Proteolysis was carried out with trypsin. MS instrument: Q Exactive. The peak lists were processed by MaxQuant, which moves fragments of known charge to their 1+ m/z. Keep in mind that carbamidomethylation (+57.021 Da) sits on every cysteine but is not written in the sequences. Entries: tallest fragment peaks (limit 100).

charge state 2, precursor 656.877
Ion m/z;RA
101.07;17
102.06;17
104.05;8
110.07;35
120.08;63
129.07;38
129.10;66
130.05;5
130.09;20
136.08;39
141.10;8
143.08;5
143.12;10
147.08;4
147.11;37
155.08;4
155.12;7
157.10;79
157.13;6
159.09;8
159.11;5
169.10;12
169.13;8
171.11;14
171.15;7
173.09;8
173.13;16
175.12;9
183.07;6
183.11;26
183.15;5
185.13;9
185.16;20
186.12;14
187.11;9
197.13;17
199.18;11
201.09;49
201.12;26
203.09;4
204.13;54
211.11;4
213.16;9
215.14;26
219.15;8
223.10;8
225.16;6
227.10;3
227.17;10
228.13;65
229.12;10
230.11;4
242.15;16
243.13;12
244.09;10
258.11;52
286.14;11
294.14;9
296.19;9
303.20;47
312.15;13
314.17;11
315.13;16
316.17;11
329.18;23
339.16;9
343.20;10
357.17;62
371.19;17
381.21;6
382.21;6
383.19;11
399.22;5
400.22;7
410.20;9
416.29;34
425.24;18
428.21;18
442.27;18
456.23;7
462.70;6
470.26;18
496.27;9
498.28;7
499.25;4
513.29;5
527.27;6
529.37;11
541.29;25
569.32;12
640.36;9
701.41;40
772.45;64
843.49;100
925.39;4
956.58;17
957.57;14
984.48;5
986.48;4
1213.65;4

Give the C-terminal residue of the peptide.
K = lysine.

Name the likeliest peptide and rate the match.
VGAEIAAGDILVGK
Estimated confidence: very high
Could also be: nothing close

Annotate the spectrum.
mz,ion
843.49,y9
157.10,b2
129.10,a2
228.13,b3
772.45,y8
357.17,b4
204.13,y2
258.11,int. GAE
201.09,int. AE
303.20,y3
701.41,y7
129.07,int. GA
147.11,y1
416.29,y4
201.12,int. DI-CO
215.14,int. EI-CO
541.29,b6
329.18,a4
185.16,int. LV-CO
130.09,y1-NH3
470.26,b5
101.07,int. GA-CO
102.06,Imm-E
956.58,y10
371.19,int. GAEI
315.13,int. AAGD
186.12,y2-H2O
243.13,int. EI
199.18,int. IL-CO
529.37,y5
314.17,int. AEI
286.14,int. GDI
244.09,int. AGD
227.17,int. IL
229.12,int. DI
339.16,b4-H2O
185.13,int. IA
213.16,int. LV
187.11,y2-NH3
173.09,int. AE-CO
157.13,int. IA-CO
183.07,int. AE-H2O
143.08,int. AA
399.22,int. GDIL

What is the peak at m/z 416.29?
At m/z 416.29 the ion is y4, which denotes the last 4 residues (LVGK), charge 1+.